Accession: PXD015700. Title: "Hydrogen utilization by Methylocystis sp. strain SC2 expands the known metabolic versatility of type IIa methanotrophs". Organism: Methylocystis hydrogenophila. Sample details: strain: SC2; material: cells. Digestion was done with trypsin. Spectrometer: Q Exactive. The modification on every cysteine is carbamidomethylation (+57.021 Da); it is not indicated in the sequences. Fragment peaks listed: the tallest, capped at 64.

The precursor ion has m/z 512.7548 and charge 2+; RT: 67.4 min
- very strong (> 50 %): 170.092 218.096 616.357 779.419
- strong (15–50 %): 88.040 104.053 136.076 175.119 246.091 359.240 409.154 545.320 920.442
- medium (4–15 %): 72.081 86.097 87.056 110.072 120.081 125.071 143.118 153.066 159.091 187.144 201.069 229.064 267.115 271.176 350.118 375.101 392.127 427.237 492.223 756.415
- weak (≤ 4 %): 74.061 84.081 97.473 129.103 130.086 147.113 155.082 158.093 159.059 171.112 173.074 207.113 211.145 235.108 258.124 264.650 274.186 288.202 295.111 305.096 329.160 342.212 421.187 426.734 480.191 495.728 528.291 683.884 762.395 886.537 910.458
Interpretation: NMYAWAIR (99%)
Monoisotopic mass: 1023.4960 Da | Error: -0.9 ppm | Matched intensity: 66% | Cleavages seen: 7 of 7 | Precursor neutral mass: 1023.495 Da | Order not shown by the fragments: none
Peaks accounted for:
mz,ion
86.097,Imm-L/I
87.056,a1
104.053,Imm-M
136.076,Imm-Y
158.093,y1-NH3
159.091,Imm-W
175.119,y1
207.113,int YA-CO
218.096,a2
229.064,b2-NH3
235.108,int YA
246.091,b2
258.124,int AW
264.650,y4-NH3++
267.115,int MY-CO
271.176,y2-NH3
288.202,y2
295.111,int MY
329.160,int AWA
342.212,y3-NH3
359.240,y3
392.127,b3-NH3
409.154,b3
421.187,int YAW
480.191,b4
492.223,int YAWA
528.291,y4-NH3
545.320,y4
616.357,y5
762.395,y6-NH3
779.419,y6
910.458,y7